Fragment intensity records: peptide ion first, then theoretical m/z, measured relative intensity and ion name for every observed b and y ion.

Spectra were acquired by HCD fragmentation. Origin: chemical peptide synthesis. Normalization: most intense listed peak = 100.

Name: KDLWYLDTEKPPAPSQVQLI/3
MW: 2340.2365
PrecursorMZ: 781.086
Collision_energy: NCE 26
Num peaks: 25
132.1019 19 y1
244.1292 3 b2
245.1860 47 y2
357.2133 7 b3
373.2445 8 y3
472.3130 2 y4
518.2609 2 b8++
543.2925 11 b4
646.8297 2 b10++
695.3561 4 b11++
706.3559 14 b5
743.8824 2 b12++
779.4010 70 b13++
784.4564 10 y7
819.4399 15 b6
827.9274 4 b14++
871.4434 19 b15++
934.4669 15 b7
935.4727 95 b16++
985.0069 54 b17++
1035.5145 13 b8
1049.0363 100 b18++
1105.5782 24 b19++
1164.5571 15 b9
1292.6521 6 b10

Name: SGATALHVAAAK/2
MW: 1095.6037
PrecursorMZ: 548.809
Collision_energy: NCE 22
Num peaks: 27
145.0608 12 b2
147.1128 28 y1
216.0979 29 b3
218.1499 23 y2
289.1870 23 y3
317.1456 37 b4
355.2214 2 y7++
360.2242 25 y4
388.1827 43 b5
390.7400 12 y8++
440.2378 3 b10++
441.2638 98 y9++
459.2926 26 y5
475.7563 4 b11++
476.7823 60 y10++
501.2667 32 b6
505.2931 28 y11++
596.3515 100 y6
638.3256 24 b7
709.4355 88 y7
737.3940 24 b8
780.4727 63 y8
808.4312 20 b9
879.4683 22 b10
881.5203 33 y9
950.5054 33 b11
952.5574 5 y10

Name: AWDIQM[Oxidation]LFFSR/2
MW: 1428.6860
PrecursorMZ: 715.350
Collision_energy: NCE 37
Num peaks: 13
175.1190 27 y1
258.1237 76 b2
262.1510 22 y2
373.1506 100 b3
409.2194 40 y3
486.2347 2 b4
556.2878 43 y4
614.2933 2 b5
669.3719 34 y5
816.4073 21 y6
944.4658 24 y7
1057.5499 9 y8
1172.5769 18 y9

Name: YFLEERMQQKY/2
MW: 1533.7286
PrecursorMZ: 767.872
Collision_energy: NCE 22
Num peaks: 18
310.1761 48 y2
311.1390 57 b2
424.2231 14 b3
438.2347 15 y3
612.8057 50 y9++
613.2872 32 b9++
677.3347 92 b10++
682.3083 9 b5
686.3399 69 y10++
697.3338 9 y5
838.4094 13 b6
853.4349 16 y6
969.4499 18 b7
982.4775 21 y7
1097.5084 58 b8
1111.5200 24 y8
1224.6041 39 y9
1225.5670 100 b9

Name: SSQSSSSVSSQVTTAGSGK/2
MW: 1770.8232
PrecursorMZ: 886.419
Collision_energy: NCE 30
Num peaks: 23
147.1128 3 y1
175.0713 7 b2
204.1343 8 y2
291.1663 10 y3
303.1299 16 b3
348.1878 35 y4
390.1619 18 b4
419.2249 24 y5
477.1940 6 b5
520.2725 32 y6
621.3203 48 y7
651.2580 4 b7
720.3887 20 y8
750.3264 4 b8
848.4472 16 y9
935.4792 35 y10
1022.5113 100 y11
1121.5797 29 y12
1151.5175 3 b12
1208.6117 35 y13
1295.6438 42 y14
1382.6758 24 y15
1469.7078 20 y16

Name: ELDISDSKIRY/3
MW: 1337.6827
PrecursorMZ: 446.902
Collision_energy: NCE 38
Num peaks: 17
182.0812 4 y1
243.1339 3 b2
290.1843 8 y4++
333.7003 66 y5++
338.1823 31 y2
358.1609 2 b3
391.2138 22 y6++
434.7298 74 y7++
451.2664 87 y3
491.2718 10 y8++
548.7853 8 y9++
579.3613 29 y4
666.3933 87 y5
781.4203 32 y6
868.4523 100 y7
981.5364 2 y8
1096.5634 1 y9

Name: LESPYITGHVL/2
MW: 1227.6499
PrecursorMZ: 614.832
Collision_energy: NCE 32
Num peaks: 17
132.1019 3 y1
231.1703 7 y2
243.1339 100 b2
330.1660 21 b3
368.2292 17 y3
401.7265 2 y7++
425.2507 20 y4
450.2529 46 y8++
493.7689 16 y9++
526.2984 54 y5
590.2820 2 b5
639.3824 41 y6
802.4457 33 y7
899.4985 57 y8
986.5306 58 y9
1097.5626 7 b10
1115.5731 9 y10

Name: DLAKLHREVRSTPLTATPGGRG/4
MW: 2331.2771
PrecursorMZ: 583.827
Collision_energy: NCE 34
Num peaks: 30
222.1217 36 y5++
229.1183 7 b2
232.1404 1 y2
272.6455 5 y6++
289.1619 2 y3
300.1554 2 b3
346.1833 18 y4
443.2361 100 y5
469.6003 2 b12+++
501.9512 3 b13+++
539.6459 8 b14+++
544.2838 15 y6
573.3284 9 b15+++
597.0075 3 b16+++
597.9906 2 y17+++
615.3209 12 y7
630.6901 2 b17+++
635.6853 4 y18+++
653.3729 2 b11++
678.3836 7 y19+++
678.3933 7 b6
682.0481 1 b19+++
685.3810 2 y14++
702.0626 28 y20+++
703.8968 3 b12++
716.3686 7 y8
808.9652 19 b14++
859.4890 13 b15++
895.0076 18 b16++
945.5314 4 b17++

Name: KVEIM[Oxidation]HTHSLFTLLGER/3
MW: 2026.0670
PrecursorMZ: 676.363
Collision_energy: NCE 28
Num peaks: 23
175.1190 19 y1
228.1707 5 b2
361.1830 15 y3
474.2671 16 y4
496.7527 15 b8++
540.2687 24 b9++
587.3511 18 y5
596.8108 20 b10++
637.3486 5 y11++
670.3450 100 b11++
688.3988 21 y6
705.8781 6 y12++
720.8688 6 b12++
754.3916 6 b6
777.4109 7 b13++
779.3958 15 y13++
835.4672 43 y7
835.9378 13 y14++
900.4591 54 y15++
948.5513 23 y8
949.9933 43 y16++
1035.5834 27 y9
1172.6422 14 y10

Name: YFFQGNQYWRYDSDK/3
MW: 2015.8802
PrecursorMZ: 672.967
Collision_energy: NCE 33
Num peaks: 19
147.1128 53 y1
262.1397 23 y2
311.1390 65 b2
349.1718 53 y3
464.1987 13 y4
485.2249 6 y7++
566.7565 6 y8++
627.2620 12 y5
687.8073 12 y10++
716.3180 90 y11++
780.3473 41 y12++
783.3632 26 y6
853.8815 100 y13++
927.4157 23 y14++
969.4424 35 y7
1132.5059 33 y8
1260.5643 5 y9
1374.6073 8 y10
1431.6288 36 y11

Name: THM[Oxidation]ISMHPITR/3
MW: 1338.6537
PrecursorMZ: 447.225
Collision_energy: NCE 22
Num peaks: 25
175.1190 2 y1
239.1139 44 b2
243.6554 45 y4++
276.1666 4 y2
293.6363 1 b5++
312.1848 11 y5++
377.7051 1 y6++
386.1493 6 b3
389.2507 5 y3
421.2211 10 y7++
427.6860 39 b7++
476.2124 1 b8++
477.7631 15 y8++
486.3035 100 y4
499.2333 4 b4
532.7545 1 b9++
551.2808 70 y9++
586.2654 3 b5
619.8102 2 y10++
623.3624 6 y5
717.3058 12 b6
754.4028 1 y6
841.4349 5 y7
854.3647 6 b7
954.5189 1 y8